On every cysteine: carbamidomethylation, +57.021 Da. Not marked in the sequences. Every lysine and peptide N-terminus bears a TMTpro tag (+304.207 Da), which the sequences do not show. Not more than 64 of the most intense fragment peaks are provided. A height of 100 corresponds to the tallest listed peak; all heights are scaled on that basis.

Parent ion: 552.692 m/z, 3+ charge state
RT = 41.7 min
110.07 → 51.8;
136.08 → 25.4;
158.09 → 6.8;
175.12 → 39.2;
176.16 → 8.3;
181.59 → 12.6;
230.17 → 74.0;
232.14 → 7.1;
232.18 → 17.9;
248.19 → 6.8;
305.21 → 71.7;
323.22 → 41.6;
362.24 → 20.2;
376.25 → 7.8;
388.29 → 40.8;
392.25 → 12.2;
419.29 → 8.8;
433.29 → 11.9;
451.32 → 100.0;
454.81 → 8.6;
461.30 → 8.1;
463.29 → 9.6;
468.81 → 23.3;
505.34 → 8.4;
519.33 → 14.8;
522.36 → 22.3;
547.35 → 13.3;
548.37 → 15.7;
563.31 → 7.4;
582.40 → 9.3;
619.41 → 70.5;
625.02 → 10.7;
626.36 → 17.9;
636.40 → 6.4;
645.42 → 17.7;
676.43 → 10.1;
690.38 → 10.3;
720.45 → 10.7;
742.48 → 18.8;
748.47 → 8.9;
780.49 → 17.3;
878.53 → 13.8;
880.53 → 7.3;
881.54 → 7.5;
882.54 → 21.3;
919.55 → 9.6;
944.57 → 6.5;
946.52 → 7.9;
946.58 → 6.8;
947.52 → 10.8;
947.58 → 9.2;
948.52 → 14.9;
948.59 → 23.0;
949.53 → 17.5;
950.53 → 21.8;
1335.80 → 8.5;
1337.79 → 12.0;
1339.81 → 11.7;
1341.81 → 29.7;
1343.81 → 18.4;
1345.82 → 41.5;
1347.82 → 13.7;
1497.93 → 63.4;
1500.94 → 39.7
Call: KGAATPAK, 0.99
Formula: C56[13C]21H133N13[15N]6O19; Calculated monoisotopic mass: 1655.0552 Da; Share of listed intensity explained: 25%; Backbone bonds with an ion: 6 of 7; Neutral mass: 1655.054 Da; Order not shown by the fragments: G2-A3
Annotated peaks: 451.32 y1, 522.36 y2, 619.41 y3, 720.45 y4, 919.55 y7, 433.29 b3^2, 468.81 b4^2, 519.33 b5^2, 305.21 cleaved tag

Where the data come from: Species: Mus musculus. Experimental condition: material: chondrocytes; extract: total protein (unenriched); fraction: 09. The enzyme used for digestion was trypsin. Mass spectrometer used: Orbitrap Fusion Lumos.